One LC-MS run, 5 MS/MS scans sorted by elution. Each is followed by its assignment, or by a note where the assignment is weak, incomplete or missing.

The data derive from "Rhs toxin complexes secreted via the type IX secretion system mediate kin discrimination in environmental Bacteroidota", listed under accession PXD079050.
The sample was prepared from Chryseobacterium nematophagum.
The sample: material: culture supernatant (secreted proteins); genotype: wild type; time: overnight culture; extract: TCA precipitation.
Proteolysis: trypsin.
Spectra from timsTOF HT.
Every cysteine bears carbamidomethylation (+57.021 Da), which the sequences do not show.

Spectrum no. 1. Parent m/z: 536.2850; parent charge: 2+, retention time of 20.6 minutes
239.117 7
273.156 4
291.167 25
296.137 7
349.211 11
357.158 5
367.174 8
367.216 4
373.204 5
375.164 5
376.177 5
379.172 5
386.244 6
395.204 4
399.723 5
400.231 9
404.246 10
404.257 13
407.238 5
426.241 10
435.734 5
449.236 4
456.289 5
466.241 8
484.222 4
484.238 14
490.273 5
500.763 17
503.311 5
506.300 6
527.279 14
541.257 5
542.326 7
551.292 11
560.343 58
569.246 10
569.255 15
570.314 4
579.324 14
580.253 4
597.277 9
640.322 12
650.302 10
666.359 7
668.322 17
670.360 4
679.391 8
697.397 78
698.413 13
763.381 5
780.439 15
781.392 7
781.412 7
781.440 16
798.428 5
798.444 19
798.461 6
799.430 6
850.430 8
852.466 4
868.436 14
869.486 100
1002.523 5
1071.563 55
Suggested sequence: AMATHGVLSGK [99%]
PTMs: none
Residues whose order the peaks leave open: G10-K11
Labelled peaks:
  273.156 y3-18
  291.167 y3
  357.158 b4-18
  367.174 int(ATHG)
  375.164 b4
  386.244 y4-18
  395.204 int(THGV)
  399.723 y8^2+
  404.246 y4
  407.238 int(HGVL)
  426.241 y9-18^2+
  500.763 y10^2+
  503.311 y5
  527.279 precursor-18^2+
  541.257 a6
  542.326 y6-18
  560.343 y6
  569.246 b6
  640.322 a7
  650.302 b7-18
  668.322 b7
  679.391 y7-18
  697.397 y7
  763.381 b8-18
  780.439 y8-18
  781.412 b8
  798.444 y8
  850.430 b9-18
  852.466 y9-17
  868.436 b9
  869.486 y9
  1071.563 precursor

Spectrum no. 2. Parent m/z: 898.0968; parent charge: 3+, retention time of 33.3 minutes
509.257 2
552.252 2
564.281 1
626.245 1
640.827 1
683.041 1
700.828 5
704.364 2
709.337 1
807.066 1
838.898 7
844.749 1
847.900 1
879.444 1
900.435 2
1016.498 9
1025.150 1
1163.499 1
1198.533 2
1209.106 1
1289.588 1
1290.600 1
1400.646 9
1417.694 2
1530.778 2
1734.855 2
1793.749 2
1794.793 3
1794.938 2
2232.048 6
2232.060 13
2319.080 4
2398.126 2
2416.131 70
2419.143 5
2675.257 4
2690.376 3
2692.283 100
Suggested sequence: YLPSPMDKDDIKGTDPNTDAEITR [90%]
PTMs: none
Residues whose order the peaks leave open: Y1-L2, P5-D10, G13-D15, P16-T18, D19-R24
Labelled peaks:
  704.364 y6
  838.898 b15^2+
  1016.498 y9
  1289.588 y12
  1290.600 y12 13C
  1417.694 y13
  1530.778 y14
  2232.048 y20
  2319.080 y21
  2398.126 y22-18
  2416.131 y22
  2692.283 precursor

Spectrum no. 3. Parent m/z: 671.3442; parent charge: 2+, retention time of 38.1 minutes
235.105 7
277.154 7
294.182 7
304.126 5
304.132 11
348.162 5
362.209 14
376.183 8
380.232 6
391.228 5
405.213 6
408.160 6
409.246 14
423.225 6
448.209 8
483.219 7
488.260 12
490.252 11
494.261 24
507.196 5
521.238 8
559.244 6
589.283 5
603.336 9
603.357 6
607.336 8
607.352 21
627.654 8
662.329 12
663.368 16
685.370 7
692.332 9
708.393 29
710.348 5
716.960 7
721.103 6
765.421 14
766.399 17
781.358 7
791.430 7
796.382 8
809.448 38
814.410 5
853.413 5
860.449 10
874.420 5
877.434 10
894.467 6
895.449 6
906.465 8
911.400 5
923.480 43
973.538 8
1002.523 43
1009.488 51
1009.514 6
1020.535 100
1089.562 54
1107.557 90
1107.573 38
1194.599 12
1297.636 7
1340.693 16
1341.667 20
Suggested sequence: FSSPNTTLAEFK [99%]
PTMs: none
Residues whose order the peaks leave open: F11-K12
Labelled peaks:
  235.105 b2
  277.154 y2-17
  294.182 y2
  304.132 b3-18
  405.213 y3-18
  423.225 y3
  494.261 y4
  589.283 y11-17^2+
  607.352 y5
  662.329 precursor-18^2+
  708.393 y6
  791.430 y7-18
  809.448 y7
  906.465 y8-17
  923.480 y8
  1002.523 y9-18
  1020.535 y9
  1089.562 y10-18
  1107.573 y10
  1194.599 y11
  1341.667 precursor

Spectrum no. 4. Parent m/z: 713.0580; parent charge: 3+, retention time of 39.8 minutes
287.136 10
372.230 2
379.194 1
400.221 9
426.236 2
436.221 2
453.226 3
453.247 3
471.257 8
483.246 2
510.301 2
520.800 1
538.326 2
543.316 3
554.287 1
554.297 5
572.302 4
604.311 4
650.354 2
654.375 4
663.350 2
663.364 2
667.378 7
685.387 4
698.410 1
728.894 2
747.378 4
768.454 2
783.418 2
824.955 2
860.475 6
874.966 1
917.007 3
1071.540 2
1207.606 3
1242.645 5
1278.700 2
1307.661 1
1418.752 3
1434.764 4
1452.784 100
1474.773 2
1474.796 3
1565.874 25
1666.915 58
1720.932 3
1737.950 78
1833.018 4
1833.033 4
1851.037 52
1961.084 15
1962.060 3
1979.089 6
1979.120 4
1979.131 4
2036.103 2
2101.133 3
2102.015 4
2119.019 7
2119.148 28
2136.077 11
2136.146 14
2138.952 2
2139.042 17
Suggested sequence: TGQLATIPISDQGRNPIEVK [45%]; else TGQIATIPISDQGRNPIEVK [45%]
I/L variants: identical fragment masses.
Labelled peaks for the leading candidate:
  287.136 b3
  400.221 b4
  453.247 b5-18
  471.257 b5
  520.800 y9^2+
  554.297 b6-18
  572.302 b6
  667.378 b7-18
  685.387 b7
  824.955 y15-18^2+
  860.475 y16-18^2+
  917.007 y17-18^2+
  1242.645 y11
  1434.764 y13-18
  1452.784 y13
  1565.874 y14
  1666.915 y15
  1720.932 y16-17
  1737.950 y16
  1833.018 y17-18
  1851.037 y17
  1961.084 y18-18
  1962.060 y18-17
  1979.089 y18
  2036.103 y19

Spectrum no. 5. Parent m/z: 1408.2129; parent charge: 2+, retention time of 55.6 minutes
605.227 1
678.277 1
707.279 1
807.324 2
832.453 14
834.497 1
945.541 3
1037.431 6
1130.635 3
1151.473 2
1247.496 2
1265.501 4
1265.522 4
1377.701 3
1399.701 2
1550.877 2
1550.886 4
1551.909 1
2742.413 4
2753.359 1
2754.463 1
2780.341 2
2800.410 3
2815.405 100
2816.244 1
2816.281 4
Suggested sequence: TCDVETTMVNNPPLINALPTYNIPK [90%]
PTMs: only the fixed ones
Residues whose order the peaks leave open: T1-E5, M8-V9, P12-I15, N16-A17, P19-K25
Labelled peaks:
  605.227 b5
  807.324 b7
  832.453 y7
  945.541 y8
  1037.431 b9
  1130.635 y10
  1151.473 b10
  1247.496 b11-18
  1265.522 b11
  1399.701 precursor-17^2+
  1550.886 y14
  2815.405 precursor